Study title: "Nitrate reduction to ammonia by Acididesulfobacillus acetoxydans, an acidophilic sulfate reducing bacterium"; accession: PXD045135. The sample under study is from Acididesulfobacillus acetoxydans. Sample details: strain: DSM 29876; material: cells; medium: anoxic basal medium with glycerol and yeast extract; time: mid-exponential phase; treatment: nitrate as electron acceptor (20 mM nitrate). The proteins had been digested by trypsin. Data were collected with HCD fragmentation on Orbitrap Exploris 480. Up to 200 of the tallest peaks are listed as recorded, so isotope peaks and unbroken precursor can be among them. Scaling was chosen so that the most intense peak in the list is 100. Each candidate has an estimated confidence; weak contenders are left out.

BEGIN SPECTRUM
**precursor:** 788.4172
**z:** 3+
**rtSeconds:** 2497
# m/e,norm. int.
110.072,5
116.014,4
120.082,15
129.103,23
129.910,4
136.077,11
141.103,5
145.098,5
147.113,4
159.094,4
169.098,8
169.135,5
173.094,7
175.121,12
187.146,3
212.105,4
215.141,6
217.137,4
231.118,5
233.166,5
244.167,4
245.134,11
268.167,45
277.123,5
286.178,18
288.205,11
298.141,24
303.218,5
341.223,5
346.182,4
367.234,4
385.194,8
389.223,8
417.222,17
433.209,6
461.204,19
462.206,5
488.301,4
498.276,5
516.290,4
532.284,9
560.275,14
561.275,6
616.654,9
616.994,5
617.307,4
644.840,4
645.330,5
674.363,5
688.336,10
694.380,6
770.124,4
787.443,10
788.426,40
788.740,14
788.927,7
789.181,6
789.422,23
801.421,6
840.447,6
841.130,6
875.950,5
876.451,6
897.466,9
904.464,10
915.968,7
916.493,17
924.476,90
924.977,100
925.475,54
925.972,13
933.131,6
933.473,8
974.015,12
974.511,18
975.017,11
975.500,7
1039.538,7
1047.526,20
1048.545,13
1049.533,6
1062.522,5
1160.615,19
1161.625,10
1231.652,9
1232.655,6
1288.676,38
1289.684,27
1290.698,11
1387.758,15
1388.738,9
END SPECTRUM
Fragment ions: Imm-Y = 136.077 | int. PA-CO = 141.103 | a2 = 145.098 | int. PA = 169.098 | b2 = 173.094 | y1 = 175.121 | int. TI-CO = 187.146 | int. TI = 215.141 | int. IM-CO = 217.137 | int. MV = 231.118 | int. IM = 245.134 | b3-H2O = 268.167 | b3 = 286.178 | int. PAE = 298.141 | y2 = 303.218 | int. VGAI = 341.223 | int. TIM = 346.182 | a4 = 389.223 | b4 = 417.222 | int. PAEY = 461.204 | int. PAEY M+1 = 462.206 | b5-H2O = 498.276 | b5 = 516.290 | int. PAEYV = 560.275 | int. PAEYV M+1 = 561.275 | y11^2 = 644.840 | y5 = 674.363 | y12^2 = 694.380 | y14^2 = 840.447 | y15^2 = 875.950 | y15^2 M+1 = 876.451 | y16-NH3^2 = 915.968 | y7 = 916.493 | y16^2 = 924.476 | y16^2 M+1 = 924.977 | y16^2 M+2 = 925.475 | y16^2 M+3 = 925.972 | y17^2 = 974.015 | y17^2 M+1 = 974.511 | y17^2 M+2 = 975.017 | y18^2 = 1039.538 | y8 = 1047.526 | y9 = 1160.615 | y9 M+1 = 1161.625 | y10 = 1231.652 | y10 M+1 = 1232.655 | y11 = 1288.676 | y11 M+1 = 1289.684 | y11 M+2 = 1290.698 | y12 = 1387.758
Suggested sequence: ATIMVPAEYVGAIMELNQEKR
Estimated confidence: near certain
Mods: none
Matched intensity: 69%
From protein: Elongation factor 4 (lepA, A0A8S0XA00)
Protein positions: 410-430
Precursor neutral mass: 2362.230 Da
Residues whose order the peaks leave open: A1-T2, E8-Y9, E15-L16, N17-E19